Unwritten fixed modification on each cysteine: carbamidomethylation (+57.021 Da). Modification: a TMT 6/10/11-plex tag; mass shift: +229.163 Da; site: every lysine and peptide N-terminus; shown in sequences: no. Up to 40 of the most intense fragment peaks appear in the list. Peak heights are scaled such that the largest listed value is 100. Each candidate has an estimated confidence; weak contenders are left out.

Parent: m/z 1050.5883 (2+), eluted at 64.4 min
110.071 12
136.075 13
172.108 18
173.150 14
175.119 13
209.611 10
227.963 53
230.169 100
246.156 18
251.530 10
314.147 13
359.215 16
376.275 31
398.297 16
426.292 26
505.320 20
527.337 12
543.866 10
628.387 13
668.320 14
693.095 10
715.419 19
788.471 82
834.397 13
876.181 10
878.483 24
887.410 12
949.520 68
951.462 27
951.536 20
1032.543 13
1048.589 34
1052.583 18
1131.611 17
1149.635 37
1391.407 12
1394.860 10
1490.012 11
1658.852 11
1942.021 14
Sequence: PVTTSYAVTYPSVEK (prob. 99%)
PTMs: only the fixed ones
Chemical formula: C91[13C]8H156N18[15N]2O29
Theoretical neutral mass: 2099.1556 Da
Explained intensity: 60%
Protein: Uncharacterized protein CG45076 (CG45076, C0HK92)
Species: Drosophila melanogaster
Fragment assignments: immonium Y = 136.08, whole tag = 230.17, y1 = 376.28, a2 = 398.30, b2 = 426.29, y2 = 505.32, b3 = 527.34, b4 = 628.39, b5 = 715.42, y5 = 788.47, b6 = 878.48, b7 = 949.52, y6 = 951.54, b8 = 1048.59, y7 = 1052.58, b9 = 1149.64

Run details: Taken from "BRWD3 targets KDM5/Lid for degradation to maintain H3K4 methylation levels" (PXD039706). Sample source (organism): Drosophila melanogaster. Conditions of this sample: material: embryos; time: 18-24 h after egg laying; extract: anti-HA immunoprecipitation; mixed conditions: BRWD3-HA IP and Oregon-R control IP, 3 replicates each. Digestion: trypsin. Peptides were fragmented with HCD and the spectra were recorded on Orbitrap Fusion.